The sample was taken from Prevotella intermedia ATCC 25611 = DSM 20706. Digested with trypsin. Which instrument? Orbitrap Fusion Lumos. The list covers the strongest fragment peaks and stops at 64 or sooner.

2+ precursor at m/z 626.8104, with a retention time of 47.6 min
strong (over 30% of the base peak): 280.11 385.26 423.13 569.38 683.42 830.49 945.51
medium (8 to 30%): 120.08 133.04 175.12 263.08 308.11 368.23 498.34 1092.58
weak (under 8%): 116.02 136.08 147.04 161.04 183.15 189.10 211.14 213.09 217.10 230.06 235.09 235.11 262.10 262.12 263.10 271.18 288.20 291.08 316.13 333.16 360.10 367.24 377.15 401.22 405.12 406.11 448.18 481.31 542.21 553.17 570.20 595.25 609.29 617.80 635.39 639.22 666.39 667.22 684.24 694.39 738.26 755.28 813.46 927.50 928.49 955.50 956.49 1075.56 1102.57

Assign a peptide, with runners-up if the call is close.
C(+57.02)FDFNALPIR [99%]

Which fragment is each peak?
Imm-F 120.08; a1+ 133.04; y1+ 175.12; internal-LP-CO 183.15; internal-LP 211.14; internal-FD-CO 235.11; internal-FN 262.12; internal-FD 263.10; y2-NH3+ 271.18; a2+ 280.11; y2+ 288.20; b2+ 308.11; internal-FNA 333.16; y3-H2O+ 367.24; y3-NH3+ 368.23; internal-DFN 377.15; y3+ 385.26; b3-H2O+ 405.12; b3+ 423.13; internal-DFNA 448.18; y4-NH3+ 481.31; y4+ 498.34; a4+ 542.21; y5+ 569.38; b4+ 570.20; precursor-H2O++ 617.80; y6-NH3+ 666.39; b5-NH3+ 667.22; y6+ 683.42; b5+ 684.24; b6-NH3+ 738.26; b6+ 755.28; y7-NH3+ 813.46; y7+ 830.49; y8-H2O+ 927.50; y8-NH3+ 928.49; y8+ 945.51; y9-NH3+ 1075.56; y9+ 1092.58

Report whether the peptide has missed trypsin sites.
Zero missed sites.

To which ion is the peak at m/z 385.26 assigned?
m/z 385.26 is assigned as y3+, that is, the last 3 residues (PIR), charge 1+.